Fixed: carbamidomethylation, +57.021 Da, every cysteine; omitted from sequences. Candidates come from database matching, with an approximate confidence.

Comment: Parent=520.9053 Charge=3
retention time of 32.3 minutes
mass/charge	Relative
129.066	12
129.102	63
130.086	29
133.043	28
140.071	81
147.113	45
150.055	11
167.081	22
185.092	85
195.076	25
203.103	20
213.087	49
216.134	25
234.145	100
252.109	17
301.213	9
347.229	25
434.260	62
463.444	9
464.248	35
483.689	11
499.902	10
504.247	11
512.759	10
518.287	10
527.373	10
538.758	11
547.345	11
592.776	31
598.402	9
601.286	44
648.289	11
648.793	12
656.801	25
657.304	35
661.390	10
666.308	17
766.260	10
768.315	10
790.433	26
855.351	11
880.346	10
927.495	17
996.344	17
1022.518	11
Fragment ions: y1 +K at 147.11; y2 +S at 234.15; y3 +L at 347.23; y4 +S at 434.26; y5 +I at 547.35; y6 +N at 661.39; y7 +E at 790.43; y8 +H at 927.50; y8²⁺ at 464.25; y10²⁺ +CN at 601.29; y1-H2O at 129.10; y1-NH3 at 130.09; y2-H2O at 216.13; y9-NH3²⁺ at 512.76; y10-NH3²⁺ at 592.78; y11-H2O²⁺ at 656.80; b2-H2O at 213.09; b8-H2O at 996.34; a2 at 203.10; int(NH) at 252.11; imm C(cam) at 133.04; y11-H2O²⁺ iso1 at 657.30
Interpretation: ETECNHENISLSK
Certainty: secure, 99%
PTMs: only the fixed ones | Theoretical neutral mass: 1559.6886 Da | Share of listed intensity explained: 64% | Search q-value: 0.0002 | Source protein: Golgin subfamily A member 2 (LOC113501252, A0A7E5WBU3) | Measured neutral mass: 1559.694 Da

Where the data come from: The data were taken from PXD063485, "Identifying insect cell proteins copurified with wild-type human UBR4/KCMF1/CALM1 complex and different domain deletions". The sample was sourced from Trichoplusia ni. Experimental condition: strain: High Five cells; material: purified recombinant human UBR4/KCMF1/CALM1 complex with copurified insect proteins; extract: HisTrap affinity and size-exclusion purification. Proteins were digested with trypsin. Mass spectrometer: Orbitrap Exploris 480. Fragmentation method: HCD.